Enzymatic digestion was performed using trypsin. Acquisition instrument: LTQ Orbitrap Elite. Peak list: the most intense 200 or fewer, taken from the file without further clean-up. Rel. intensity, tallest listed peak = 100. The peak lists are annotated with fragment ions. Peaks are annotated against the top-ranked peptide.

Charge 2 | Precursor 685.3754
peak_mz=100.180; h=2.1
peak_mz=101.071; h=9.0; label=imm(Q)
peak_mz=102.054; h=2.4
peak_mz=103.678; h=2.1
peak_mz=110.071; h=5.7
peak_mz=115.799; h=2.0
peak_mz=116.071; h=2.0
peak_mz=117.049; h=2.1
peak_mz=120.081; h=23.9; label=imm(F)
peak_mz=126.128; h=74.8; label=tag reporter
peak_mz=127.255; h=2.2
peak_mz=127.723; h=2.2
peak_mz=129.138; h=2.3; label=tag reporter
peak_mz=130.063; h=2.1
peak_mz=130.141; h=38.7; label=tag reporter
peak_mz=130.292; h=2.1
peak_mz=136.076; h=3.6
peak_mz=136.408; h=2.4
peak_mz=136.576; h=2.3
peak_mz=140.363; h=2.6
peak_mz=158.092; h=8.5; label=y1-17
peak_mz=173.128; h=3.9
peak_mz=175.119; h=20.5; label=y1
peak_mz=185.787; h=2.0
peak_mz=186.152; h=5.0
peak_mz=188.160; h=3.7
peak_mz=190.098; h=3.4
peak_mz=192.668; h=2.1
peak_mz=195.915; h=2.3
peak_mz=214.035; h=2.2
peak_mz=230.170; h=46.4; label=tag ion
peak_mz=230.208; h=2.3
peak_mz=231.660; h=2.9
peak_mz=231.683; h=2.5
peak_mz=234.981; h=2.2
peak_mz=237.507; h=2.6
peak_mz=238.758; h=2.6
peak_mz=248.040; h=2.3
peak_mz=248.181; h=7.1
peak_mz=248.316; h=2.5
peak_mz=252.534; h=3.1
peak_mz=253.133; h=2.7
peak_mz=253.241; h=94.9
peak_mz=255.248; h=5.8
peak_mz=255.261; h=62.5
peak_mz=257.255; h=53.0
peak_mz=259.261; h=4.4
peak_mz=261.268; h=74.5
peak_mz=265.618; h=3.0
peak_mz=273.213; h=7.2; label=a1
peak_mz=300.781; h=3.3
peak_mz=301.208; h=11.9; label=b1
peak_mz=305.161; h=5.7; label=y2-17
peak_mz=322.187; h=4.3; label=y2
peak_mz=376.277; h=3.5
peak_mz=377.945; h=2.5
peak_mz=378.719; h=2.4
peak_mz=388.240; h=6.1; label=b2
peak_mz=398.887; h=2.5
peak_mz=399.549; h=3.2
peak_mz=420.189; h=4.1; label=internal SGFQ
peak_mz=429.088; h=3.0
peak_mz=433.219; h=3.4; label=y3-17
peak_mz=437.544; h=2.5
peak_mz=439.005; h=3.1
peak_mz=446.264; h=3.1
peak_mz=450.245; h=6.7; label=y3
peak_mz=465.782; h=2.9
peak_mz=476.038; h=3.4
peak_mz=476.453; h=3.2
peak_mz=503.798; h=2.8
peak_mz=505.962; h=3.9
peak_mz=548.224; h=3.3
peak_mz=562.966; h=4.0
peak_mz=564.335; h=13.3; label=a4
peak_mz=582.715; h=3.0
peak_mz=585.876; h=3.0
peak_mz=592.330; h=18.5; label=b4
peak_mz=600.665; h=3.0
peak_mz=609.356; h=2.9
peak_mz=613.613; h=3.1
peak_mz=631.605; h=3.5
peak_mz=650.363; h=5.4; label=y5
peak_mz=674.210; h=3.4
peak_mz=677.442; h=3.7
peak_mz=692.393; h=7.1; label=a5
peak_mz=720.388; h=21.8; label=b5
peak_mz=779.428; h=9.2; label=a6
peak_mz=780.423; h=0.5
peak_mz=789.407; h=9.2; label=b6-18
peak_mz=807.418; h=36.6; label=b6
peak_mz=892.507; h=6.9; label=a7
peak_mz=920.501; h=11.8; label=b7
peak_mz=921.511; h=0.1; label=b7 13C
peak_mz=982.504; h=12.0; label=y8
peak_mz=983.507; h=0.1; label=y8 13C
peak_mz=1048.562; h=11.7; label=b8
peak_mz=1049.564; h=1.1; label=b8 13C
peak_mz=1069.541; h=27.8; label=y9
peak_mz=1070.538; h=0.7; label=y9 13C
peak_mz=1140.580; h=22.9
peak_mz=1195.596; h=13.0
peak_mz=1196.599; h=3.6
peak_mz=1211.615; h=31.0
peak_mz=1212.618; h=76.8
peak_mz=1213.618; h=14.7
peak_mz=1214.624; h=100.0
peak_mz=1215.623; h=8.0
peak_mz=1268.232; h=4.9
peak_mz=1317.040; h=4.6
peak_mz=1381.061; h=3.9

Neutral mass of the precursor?
First m/z − 1.00728, then × 2: 1368.736 Da.

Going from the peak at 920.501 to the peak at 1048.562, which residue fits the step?
Delta = 128.061; match: glutamine (Q) (residue mass 128.059).

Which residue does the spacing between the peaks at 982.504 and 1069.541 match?
The step is 87.037; serine (S) has residue mass 87.032 and matches it.

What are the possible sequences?
(tmt)-ASGFQSLQFR
Confidence: firm, 99%

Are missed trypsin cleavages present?
The peptide contains none.